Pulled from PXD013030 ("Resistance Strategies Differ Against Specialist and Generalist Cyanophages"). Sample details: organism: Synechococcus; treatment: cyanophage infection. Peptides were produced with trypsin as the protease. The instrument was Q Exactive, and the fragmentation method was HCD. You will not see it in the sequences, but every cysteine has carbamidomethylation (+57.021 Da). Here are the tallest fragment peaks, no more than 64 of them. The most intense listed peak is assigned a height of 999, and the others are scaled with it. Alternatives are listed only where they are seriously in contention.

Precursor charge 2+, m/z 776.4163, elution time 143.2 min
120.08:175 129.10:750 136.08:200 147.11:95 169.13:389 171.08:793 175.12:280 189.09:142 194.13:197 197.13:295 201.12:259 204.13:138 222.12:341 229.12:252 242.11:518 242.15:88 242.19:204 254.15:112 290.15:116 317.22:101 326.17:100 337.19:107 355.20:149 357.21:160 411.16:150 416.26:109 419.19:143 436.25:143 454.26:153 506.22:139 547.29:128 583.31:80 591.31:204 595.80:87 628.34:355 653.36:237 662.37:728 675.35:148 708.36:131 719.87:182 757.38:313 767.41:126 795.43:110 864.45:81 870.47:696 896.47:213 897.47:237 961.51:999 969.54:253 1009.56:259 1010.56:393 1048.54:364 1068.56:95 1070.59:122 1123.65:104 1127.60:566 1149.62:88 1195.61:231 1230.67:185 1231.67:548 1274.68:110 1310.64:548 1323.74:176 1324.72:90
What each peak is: 175.12 = y1+ +R | 416.26 = y4+ +AIG | 628.34 = y6+ +PD | 757.38 = y7+ +E | 870.47 = y8+ +I | 969.54 = y9+ +V | 1070.59 = y10+ +T | 1127.60 = y11+ +G | 1323.74 = y13+ +PV | 662.37 = y13++ | 229.12 = b2+ +VE | 326.17 = b3+ +P | 583.31 = b6+ +VGT | 653.36 = y13-H2O++ | 201.12 = a2+ | 767.41 = prec-H2O++ | 242.15 = int(AIG) | 254.15 = int(PVG) | 355.20 = int(PVGT) | 357.21 = int(VGTV) | 454.26 = int(PVGTV)
Call: VEPVGTVIEPDAIGR
Reliability: 90%
Formula: C68H114N18O23 | Calculated monoisotopic mass: 1550.8304 Da | Bonds covered: 10 of 14 | Observed mass: 1550.818 Da | Order taken from the database: V1-E2, P10-D11, A12-G14